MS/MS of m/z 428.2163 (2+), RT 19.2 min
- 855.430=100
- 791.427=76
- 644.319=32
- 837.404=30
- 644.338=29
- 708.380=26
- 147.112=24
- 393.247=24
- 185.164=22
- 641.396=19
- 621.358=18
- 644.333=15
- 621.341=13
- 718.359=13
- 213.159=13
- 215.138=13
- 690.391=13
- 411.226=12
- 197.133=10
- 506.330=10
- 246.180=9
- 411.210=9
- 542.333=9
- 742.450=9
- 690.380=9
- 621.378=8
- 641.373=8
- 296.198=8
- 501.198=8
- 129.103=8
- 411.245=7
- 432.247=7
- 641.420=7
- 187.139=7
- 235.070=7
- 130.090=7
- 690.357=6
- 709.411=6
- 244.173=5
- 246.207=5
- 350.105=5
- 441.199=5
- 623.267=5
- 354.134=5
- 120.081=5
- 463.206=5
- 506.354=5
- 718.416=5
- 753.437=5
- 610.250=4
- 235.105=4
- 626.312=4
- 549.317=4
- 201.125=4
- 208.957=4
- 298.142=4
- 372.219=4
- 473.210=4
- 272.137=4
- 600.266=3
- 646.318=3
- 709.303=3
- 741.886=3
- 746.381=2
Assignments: Imm-F = 120.08 | y1 = 147.11 | b2 = 235.07 | y2 = 246.18 | b3 = 350.11 | y3 = 393.25 | y4 = 506.33 | b5 = 610.25 | y5 = 621.36 | y6-H2O = 690.38 | y6 = 708.38
Leading candidate: M[+15.9949]SDIFVK
Est. probability: 99%
Formula: C38H62N8O12S | Intensity explained: 19% | Backbone bonds with an ion: 6 of 6 | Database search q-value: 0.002 | Neutral mass: 854.418 Da | Order not fixed by the main ion series: none

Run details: Sample species: Opisthorchis viverrini. 15k EVs trypsin-shaved for surface peptides; sonicated to release cargo; pellet solubilised in Triton X-100/SDS for membrane proteins; SDS-PAGE in-gel digestion; Zip-Tip desalting; nanoLC C18 3-40% acetonitrile gradient; TripleTOF 6600 positive-mode IDA. Sample conditions: material: extracellular vesicles pelleting at 15,000 g (microvesicles); extract: EV cargo (luminal) proteins. Digestion protease: trypsin. The instrument in this experiment was TripleTOF 6600.